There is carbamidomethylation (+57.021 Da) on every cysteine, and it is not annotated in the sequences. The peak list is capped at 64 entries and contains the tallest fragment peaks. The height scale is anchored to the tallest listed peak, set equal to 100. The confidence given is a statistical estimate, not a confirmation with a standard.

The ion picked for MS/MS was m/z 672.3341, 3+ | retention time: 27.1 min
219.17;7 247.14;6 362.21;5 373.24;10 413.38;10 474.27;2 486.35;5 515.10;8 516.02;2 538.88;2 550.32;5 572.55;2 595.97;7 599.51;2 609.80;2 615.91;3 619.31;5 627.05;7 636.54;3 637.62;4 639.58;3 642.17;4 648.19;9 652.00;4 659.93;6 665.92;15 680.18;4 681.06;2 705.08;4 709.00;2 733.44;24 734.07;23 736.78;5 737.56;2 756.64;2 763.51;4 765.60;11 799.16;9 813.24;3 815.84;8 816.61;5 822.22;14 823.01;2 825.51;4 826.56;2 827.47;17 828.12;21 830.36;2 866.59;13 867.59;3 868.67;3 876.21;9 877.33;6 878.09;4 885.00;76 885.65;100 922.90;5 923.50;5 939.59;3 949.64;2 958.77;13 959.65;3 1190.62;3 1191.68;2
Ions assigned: 885.00 y17^2, 733.44 y14^2, 827.47 y16^2, 822.22 b16^2, 958.77 y18^2, 765.60 b15^2, 373.24 y3, 413.38 y7^2, 876.21 y17-H2O^2, 799.16 y15^2, 219.17 a2, 627.05 y12^2, 595.97 b12^2, 247.14 b2, 550.32 b5, 362.21 b3, 486.35 y4, 825.51 y7, 763.51 b7, 705.08 y13^2, 939.59 y9, 1190.62 b12, 599.51 y5, 538.88 b10^2, 826.56 y7 iso1, 1191.68 b12 iso1
Putative peptide: VFDGMGRPTDGGPEIIPEK
Estimated confidence: 0.99
Runners-up: none
Formula: C88H139N23O29S
Measured neutral mass: 2013.980 Da

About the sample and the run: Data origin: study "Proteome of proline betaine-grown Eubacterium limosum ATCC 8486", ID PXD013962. The material is from Eubacterium limosum. Sample conditions: strain: ATCC 8486; material: cells; medium: defined medium with 50 mM proline betaine; treatment: growth substrate proline betaine. The proteins underwent trypsin digestion. The spectra were recorded on Orbitrap Fusion. MS2 resolution: low (0.5 m/z tolerance).